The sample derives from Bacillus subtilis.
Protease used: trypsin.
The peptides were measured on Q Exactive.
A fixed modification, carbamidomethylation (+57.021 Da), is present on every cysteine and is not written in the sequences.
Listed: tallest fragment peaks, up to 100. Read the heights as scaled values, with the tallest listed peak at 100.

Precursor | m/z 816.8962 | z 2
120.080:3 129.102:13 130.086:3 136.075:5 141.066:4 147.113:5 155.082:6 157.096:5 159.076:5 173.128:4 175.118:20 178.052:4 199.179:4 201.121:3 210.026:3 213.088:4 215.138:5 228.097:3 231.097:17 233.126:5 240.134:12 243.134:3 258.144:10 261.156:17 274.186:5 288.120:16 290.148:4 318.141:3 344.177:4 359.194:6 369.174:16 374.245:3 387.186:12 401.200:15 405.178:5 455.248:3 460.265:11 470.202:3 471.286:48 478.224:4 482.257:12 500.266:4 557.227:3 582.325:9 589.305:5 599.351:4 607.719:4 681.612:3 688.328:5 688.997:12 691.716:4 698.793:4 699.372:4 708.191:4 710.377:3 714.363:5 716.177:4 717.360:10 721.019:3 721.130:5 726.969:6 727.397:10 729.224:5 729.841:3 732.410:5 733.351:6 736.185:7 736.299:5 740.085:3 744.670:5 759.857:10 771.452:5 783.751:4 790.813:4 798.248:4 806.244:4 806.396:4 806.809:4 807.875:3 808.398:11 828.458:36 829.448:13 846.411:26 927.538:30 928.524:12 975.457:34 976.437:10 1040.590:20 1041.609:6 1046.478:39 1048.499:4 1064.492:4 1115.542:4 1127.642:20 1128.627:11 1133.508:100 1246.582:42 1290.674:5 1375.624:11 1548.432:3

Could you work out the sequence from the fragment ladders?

In neutral form, the 2+ precursor at m/z 816.8962 has a mass of 1631.778 Da.

y series, reading in from the C-terminus, initial value water plus a proton (19.018):
y1 175.118: +156.100 = R
y2 274.186: +99.068 = V
y3 460.265: +186.079 = W
y4 589.305: +129.040 = E
y5 717.360: +128.055 = Q
y6 846.411: +129.051 = E
y7 975.457: +129.046 = E
y8 1046.478: +71.021 = A
y9 1133.508: +87.030 = S
y10 1246.582: +113.074 = L/I
y11 1375.624: +129.042 = E
Last y -> MH+ (whole peptide): 257.16 = possibly R + T

b series read N-terminus first; origin at a proton (1.007):
b(n) 157.096: +156.089 = possibly R, or G + V
b(n) 258.144: +101.048 = T
b(n) 387.186: +129.042 = E
b(n) 500.266: +113.080 = L/I

What the steps support is [156.089]TELSAEEQEWVR; they leave the rest open. Read L as L or I.

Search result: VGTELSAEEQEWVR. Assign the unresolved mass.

The gap of 156.089 is VG, calculated 156.090.
Total: 1631.779 Da calculated, 1631.778 Da from the precursor.

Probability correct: 99%
Assigned peaks: a(2) = 129.10 | internal-GT-18 = 141.07 | b(2) = 157.10 | internal-GT = 159.08 | internal-LS-28 = 173.13 | y(1) = 175.12 | internal-LS = 201.12 | internal-TE-18 = 213.09 | internal-EL-28 = 215.14 | internal-TE = 231.10 | b(3)-18 = 240.13 | internal-EL = 243.13 | b(3) = 258.14 | y(2) = 274.19 | internal-GTE = 288.12 | internal-TEL = 344.18 | a(4) = 359.19 | b(4)-18 = 369.17 | b(4) = 387.19 | internal-GTEL = 401.20 | y(3) = 460.27 | b(5)-18 = 482.26 | b(5) = 500.27 | y(4) = 589.31 | y(11)^2 = 688.33 | y(5) = 717.36 | y(12)-18^2 = 729.84 | parent-18^2 = 807.88 | parent-17^2 = 808.40 | y(6) = 846.41 | y(7) = 975.46 | y(8) = 1046.48 | y(9) = 1133.51 | y(10) = 1246.58 | y(11) = 1375.62